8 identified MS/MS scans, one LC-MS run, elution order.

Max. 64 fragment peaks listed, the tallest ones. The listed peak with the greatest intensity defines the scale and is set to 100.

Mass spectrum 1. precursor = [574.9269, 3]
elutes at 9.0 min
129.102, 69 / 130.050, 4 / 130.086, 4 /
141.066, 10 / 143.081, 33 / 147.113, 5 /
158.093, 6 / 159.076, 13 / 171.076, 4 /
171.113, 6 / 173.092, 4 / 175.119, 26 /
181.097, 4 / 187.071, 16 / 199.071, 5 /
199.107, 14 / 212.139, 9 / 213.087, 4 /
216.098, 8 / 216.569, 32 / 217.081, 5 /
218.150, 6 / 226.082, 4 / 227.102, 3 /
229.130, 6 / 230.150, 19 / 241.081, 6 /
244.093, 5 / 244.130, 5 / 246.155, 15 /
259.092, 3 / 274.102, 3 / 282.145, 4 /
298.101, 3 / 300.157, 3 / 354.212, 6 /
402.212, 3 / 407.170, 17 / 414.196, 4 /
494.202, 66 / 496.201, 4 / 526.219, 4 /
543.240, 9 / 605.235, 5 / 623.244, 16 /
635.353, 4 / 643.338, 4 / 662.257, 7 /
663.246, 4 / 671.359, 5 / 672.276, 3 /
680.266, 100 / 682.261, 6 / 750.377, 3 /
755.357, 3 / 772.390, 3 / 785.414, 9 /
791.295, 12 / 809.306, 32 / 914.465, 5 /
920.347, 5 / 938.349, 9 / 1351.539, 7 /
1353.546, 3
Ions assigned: 680.27 y6, 494.20 y4, 143.08 b2, 809.31 y7, 175.12 y1, 230.15 TK internal, 407.17 y3, 187.07 EG internal, 623.24 y5, 246.16 y2, 199.11 PT internal, 159.08 EG-CO internal, 791.30 y7-H2O, 543.24 PTTNE internal, 212.14 TK-H2O internal, 938.35 y8, 785.41 b8, 216.10 TN internal, 1351.54 y12, 662.26 y6-H2O, 158.09 y1-NH3, 354.21 b4-H2O, 171.11 PT-CO internal, 241.08 EE-H2O internal, 229.13 y2-NH3, 605.24 y5-H2O, 199.07 ES-H2O internal, 244.13 b3, 217.08 ES internal, 244.09 NE internal, 920.35 y8-H2O, 914.47 b9, 181.10 PT-H2O internal, 414.20 PTTN internal, 282.15 PTT-H2O internal, 663.25 y6-NH3, 226.08 NE-H2O internal, 173.09 AT internal, 259.09 EE internal, 274.10 GES internal, 300.16 PTT internal
Interpretation: AATKPTTNEEGESC[+58.0055]AR
Probability correct: 0.90
Lower-ranked matches: none

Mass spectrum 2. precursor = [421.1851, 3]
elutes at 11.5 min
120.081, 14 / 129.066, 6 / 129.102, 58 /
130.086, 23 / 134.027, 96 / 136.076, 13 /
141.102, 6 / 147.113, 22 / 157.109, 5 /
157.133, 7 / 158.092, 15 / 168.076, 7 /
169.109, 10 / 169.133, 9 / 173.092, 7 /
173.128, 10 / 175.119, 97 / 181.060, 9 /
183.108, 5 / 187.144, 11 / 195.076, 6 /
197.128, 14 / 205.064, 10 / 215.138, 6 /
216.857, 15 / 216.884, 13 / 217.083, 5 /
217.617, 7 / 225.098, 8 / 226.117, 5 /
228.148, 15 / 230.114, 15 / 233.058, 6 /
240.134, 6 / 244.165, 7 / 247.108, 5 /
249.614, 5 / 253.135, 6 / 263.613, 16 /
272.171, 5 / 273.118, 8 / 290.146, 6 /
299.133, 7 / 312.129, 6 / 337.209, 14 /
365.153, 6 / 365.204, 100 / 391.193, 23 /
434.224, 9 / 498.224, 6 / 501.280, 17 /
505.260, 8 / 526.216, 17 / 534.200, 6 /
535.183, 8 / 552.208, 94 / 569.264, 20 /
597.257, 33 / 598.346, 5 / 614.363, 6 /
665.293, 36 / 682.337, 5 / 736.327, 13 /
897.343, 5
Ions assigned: 365.20 b3, 175.12 y1, 552.21 y4, 665.29 y5, 597.26 b5, 391.19 y3, 569.26 a5, 526.22 b4, 263.61 b4(2+), 158.09 y1-NH3, 228.15 b2, 337.21 a3, 736.33 y6, 205.06 C[+58.0055]A-CO internal, 535.18 y4-NH3, 273.12 y2-NH3, 299.13 b5(2+), 233.06 C[+58.0055]A internal, 498.22 a4, 290.15 y2, 534.20 y4-H2O, 183.11 b3(2+), 157.11 y1-H2O, 897.34 y7, 217.08 TD internal
Interpretation: RAHC[+58.0055]AIC[+58.0055]TDR
Probability correct: 0.90
Lower-ranked matches: none

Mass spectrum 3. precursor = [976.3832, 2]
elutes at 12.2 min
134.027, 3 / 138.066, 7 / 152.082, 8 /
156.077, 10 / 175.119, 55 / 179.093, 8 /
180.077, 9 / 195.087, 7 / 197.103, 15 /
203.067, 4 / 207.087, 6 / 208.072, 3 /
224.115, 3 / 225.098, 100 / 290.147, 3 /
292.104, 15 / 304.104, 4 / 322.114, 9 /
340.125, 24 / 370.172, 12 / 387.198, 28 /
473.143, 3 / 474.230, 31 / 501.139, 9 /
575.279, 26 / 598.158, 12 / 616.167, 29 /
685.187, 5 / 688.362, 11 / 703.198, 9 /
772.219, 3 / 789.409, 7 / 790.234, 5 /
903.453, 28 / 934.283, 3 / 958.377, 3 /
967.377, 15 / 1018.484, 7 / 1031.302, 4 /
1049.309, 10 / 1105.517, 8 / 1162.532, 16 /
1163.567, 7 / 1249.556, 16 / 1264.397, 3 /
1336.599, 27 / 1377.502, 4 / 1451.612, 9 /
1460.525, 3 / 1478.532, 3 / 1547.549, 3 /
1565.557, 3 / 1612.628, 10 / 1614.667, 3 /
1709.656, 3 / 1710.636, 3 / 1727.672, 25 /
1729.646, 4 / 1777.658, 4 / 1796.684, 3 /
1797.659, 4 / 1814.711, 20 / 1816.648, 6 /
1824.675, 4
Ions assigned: 225.10 b2, 175.12 y1, 474.23 y4, 616.17 b5, 903.45 y8, 387.20 y3, 1336.60 y13, 575.28 y5, 1727.67 y16, 340.13 b3, 1814.71 y17, 1162.53 y11, 1249.56 y12, 967.38 prec-H2O(2+), 197.10 a2, 370.17 y3-NH3, 598.16 b5-H2O, 688.36 y6, 1049.31 b10, 1612.63 y15, 322.11 b3-H2O, 501.14 b4, 1451.61 y14, 703.20 b6, 1105.52 y10, 789.41 y7, 1018.48 y9, 207.09 b2-H2O, 790.23 b7, 685.19 b6-H2O, 203.07 SD internal, 1031.30 b10-H2O, 1797.66 y17-NH3, 1777.66 b17, 772.22 b7-H2O, 1796.68 y17-H2O, 1710.64 y16-NH3, 1460.53 b14-H2O, 1565.56 b15, 1547.55 b15-H2O, 1478.53 b14, 1709.66 y16-H2O, 1264.40 b12, 290.15 y2, 473.14 a4, 934.28 b9
Interpretation: HSDC[+58.0055]DSSGSDNTLTSPDR
Probability correct: 0.90
Lower-ranked matches: none

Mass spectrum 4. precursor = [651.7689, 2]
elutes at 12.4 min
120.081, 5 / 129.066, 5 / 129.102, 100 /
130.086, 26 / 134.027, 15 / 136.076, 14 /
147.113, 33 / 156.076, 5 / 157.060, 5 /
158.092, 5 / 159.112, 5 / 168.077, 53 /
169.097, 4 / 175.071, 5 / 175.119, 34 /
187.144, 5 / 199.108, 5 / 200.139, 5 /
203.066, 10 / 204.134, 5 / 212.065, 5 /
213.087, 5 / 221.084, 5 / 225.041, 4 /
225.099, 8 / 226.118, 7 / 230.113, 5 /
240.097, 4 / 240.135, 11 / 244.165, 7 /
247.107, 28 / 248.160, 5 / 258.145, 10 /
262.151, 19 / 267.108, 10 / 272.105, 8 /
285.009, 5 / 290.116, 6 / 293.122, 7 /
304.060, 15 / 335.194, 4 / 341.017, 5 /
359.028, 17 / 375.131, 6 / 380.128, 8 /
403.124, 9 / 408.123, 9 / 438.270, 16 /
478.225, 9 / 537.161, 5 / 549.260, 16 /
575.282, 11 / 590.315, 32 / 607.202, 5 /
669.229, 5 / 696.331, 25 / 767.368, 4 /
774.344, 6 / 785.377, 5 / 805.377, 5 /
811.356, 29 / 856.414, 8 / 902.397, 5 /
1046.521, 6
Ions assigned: 175.12 y1, 811.36 y7, 696.33 y6, 262.15 y2, 549.26 y5, 203.07 b2, 478.23 y4, 158.09 y1-NH3, 175.07 a2, 120.08 imm(F), 607.20 b5
Interpretation: SDC[+58.0055]KDFASESR
Probability correct: 0.90
Lower-ranked matches: none

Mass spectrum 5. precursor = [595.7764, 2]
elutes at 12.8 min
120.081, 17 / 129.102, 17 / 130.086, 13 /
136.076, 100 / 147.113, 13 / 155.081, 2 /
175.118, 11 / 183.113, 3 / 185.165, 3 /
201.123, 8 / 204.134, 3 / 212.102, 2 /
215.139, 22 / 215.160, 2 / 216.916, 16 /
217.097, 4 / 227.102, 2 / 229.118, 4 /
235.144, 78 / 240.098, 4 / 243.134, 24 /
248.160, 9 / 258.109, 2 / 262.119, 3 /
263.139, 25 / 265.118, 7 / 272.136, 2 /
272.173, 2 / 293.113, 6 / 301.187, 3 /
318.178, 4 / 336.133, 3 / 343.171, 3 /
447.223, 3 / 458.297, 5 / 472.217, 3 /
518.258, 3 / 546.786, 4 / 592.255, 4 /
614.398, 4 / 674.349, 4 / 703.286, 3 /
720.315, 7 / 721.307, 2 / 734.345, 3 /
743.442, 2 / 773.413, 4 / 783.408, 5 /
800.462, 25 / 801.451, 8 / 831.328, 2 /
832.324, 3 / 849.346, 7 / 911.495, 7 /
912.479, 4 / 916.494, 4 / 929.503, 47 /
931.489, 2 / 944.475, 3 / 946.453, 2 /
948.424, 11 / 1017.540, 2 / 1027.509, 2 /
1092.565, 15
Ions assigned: 243.13 b2, 215.14 a2, 175.12 y1, 948.42 y7, 849.35 y6, 720.32 y5, 592.26 y4, 703.29 y5-NH3, 832.32 y6-NH3, 336.13 y2, 831.33 y6-H2O
Interpretation: LEVEQQQC[+58.0055]R
Probability correct: 0.90
Lower-ranked matches: none

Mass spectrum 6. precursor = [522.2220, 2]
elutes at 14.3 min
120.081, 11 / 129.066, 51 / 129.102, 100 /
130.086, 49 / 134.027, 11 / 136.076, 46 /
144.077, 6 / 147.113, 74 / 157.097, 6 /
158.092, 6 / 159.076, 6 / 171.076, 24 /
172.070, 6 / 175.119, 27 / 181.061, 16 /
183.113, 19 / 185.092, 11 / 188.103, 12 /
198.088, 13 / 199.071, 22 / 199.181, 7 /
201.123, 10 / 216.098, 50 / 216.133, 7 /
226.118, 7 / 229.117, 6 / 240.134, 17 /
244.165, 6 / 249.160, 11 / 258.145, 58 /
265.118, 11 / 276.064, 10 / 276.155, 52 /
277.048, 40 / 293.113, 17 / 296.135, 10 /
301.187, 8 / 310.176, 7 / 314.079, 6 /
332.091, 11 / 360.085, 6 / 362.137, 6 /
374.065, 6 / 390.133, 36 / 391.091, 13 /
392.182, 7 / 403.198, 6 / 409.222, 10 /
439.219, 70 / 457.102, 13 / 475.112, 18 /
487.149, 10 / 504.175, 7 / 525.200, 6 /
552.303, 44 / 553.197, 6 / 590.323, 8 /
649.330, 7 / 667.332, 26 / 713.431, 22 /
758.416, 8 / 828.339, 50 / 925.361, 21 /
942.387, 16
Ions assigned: 129.10 y1-H2O, 147.11 y1, 439.22 y3, 258.15 y2-H2O, 276.16 y2, 216.10 b2, 828.34 y6, 130.09 y1-NH3, 136.08 imm(Y), 552.30 y4, 277.05 C[+58.0055]D internal, 390.13 C[+58.0055]DL internal, 667.33 y5, 199.07 b2-NH3, 925.36 y7-NH3, 475.11 b4-NH3, 293.11 YE internal, 942.39 y7, 391.09 NC[+58.0055]D internal, 198.09 b2-H2O, 188.10 a2, 265.12 YE-CO internal, 276.06 NC[+58.0055] internal, 201.12 DL-CO internal, 392.18 DLY internal, 504.18 NC[+58.0055]DL internal, 229.12 DL internal, 360.09 b3-NH3, 553.20 C[+58.0055]DLY internal
Interpretation: TNC[+58.0055]DLYEK
Probability correct: 0.90
Lower-ranked matches: none

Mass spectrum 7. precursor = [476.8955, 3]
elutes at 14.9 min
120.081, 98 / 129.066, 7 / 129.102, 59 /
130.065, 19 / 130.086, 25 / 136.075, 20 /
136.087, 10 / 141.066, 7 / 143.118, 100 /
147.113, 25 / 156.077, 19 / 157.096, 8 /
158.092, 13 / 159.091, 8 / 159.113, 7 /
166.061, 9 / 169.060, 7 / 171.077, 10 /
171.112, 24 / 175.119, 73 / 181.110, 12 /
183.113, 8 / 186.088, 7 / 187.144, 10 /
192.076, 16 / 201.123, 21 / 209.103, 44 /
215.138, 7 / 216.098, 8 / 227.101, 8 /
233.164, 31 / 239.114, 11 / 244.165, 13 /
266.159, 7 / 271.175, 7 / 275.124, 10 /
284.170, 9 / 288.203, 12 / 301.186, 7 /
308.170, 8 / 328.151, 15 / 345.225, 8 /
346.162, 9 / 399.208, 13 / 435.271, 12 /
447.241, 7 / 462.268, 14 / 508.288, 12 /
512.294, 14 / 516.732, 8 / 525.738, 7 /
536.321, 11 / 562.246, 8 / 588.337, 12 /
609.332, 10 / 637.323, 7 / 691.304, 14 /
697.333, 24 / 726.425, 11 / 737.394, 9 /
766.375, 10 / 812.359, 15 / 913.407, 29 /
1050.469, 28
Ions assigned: 143.12 a2, 120.08 imm(F), 175.12 y1, 209.10 AH internal, 913.41 y7, 1050.47 y8, 697.33 y5, 171.11 b2, 812.36 y6, 158.09 y1-NH3, 435.27 y3, 181.11 AH-CO internal, 288.20 y2, 239.11 HT internal, 536.32 y4, 275.12 HH internal, 346.16 AHH internal, 516.73 y8-H2O(2+), 308.17 VAH internal, 271.18 y2-NH3, 525.74 y8(2+)
Interpretation: AVAHHTDC[+58.0055]TFIR
Probability correct: 0.90
Lower-ranked matches: none

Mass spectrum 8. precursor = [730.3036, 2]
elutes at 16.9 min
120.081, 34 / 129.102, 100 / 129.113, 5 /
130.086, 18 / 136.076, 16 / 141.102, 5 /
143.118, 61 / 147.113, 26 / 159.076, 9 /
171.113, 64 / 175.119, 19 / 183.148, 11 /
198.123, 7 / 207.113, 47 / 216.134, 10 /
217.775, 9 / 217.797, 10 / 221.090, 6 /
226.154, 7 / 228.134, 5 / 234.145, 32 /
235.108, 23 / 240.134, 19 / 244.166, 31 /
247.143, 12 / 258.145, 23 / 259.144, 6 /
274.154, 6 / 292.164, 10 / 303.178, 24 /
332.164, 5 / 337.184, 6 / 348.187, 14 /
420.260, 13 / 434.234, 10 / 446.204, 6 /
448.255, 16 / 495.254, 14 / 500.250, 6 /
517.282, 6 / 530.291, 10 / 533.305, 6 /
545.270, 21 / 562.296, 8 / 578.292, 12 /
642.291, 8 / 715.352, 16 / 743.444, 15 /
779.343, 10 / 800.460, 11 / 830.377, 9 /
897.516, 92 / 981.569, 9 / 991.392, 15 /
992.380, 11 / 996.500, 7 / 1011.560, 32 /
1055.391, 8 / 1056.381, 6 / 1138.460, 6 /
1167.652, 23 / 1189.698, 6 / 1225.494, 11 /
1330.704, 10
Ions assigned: 129.10 y1-H2O, 171.11 b2, 143.12 a2, 120.08 imm(F), 234.15 y2, 147.11 y1, 258.15 b3, 240.13 b3-H2O, 130.09 y1-NH3, 715.35 y6-CH4SO, 991.39 y8-CH4SO, 495.25 y4, 348.19 y3, 578.29 y5-CH4SO, 1225.49 y10-CH4SO, 779.34 y6, 216.13 y2-H2O, 830.38 y7-CH4SO, 1055.39 y8, 642.29 y5, 1138.46 y9-CH4SO
Interpretation: VASFC[+58.0055]DHM[+15.9949]FNSK
Probability correct: 0.90
Lower-ranked matches: none

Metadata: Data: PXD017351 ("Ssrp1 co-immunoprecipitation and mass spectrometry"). Sample origin: Mus musculus. Anti-HA magnetic bead immunoprecipitation from cell lysates, SDS elution, SDS-PAGE, digestion and labelling; EASY-nLC 1200 coupled to Q Exactive HF-X; searched with Proteome Discoverer 2.2. Recorded for this sample: strain: E14 embryonic stem cells; material: cells; treatment: bait: 3HA-Ssrp1; extract: anti-HA immunoprecipitation. Cleavage enzyme: trypsin. Tandem mass spectra were obtained by HCD.